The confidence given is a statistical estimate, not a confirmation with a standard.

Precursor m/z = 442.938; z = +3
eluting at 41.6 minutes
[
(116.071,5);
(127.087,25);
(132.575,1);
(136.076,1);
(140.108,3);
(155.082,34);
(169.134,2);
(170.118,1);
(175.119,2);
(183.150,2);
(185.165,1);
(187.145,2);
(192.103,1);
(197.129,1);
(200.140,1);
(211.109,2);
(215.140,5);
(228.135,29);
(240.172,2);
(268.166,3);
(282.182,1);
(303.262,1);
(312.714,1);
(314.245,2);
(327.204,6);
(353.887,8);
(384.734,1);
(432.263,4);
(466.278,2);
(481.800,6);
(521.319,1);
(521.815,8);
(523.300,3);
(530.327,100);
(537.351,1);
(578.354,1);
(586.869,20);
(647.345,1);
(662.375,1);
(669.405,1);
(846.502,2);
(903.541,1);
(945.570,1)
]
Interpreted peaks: 175.119 (y1 +R), 466.278 (y4 +PPP), 523.300 (y5 +G), 432.263 (y7++ +K(prop)R), 481.800 (y8++ +V), 530.327 (y9++ +P), 353.887 (y9+++), 586.869 (y10++ +L), 155.082 (b2 +GP), 268.166 (b3 +L), 662.375 (y6-NH3), 846.502 (y7-NH3), 945.570 (y8-NH3), 521.815 (y9-NH3++), 578.354 (y10-NH3++), 127.087 (a2), 240.172 (a3), 169.134 (PV-CO internal), 197.129 (PV internal), 537.351 (PVK(prop)R internal)
Call: GPLPVK(prop)RGPPPR (confidence 90%)
Calculated monoisotopic mass: 1325.7932 Da; Neutral mass: 1325.792 Da; Stretches of unproven order: G1-P2, K6-R7

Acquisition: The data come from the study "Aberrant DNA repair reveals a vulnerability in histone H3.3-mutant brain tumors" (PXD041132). Species sampled: Homo sapiens. Total extracts run on SDS-PAGE; histone and SNAP-H3.3 bands excised, propionylated, trypsin digested, C8 StageTip cleaned; C18 nanoLC 50-min gradient, Q Exactive HF DDA top10. Conditions of this sample: strain: U2OS; material: cells (histone gel bands from total extract). Proteins were cut into peptides with trypsin. Acquisition: HCD on Q Exactive HF.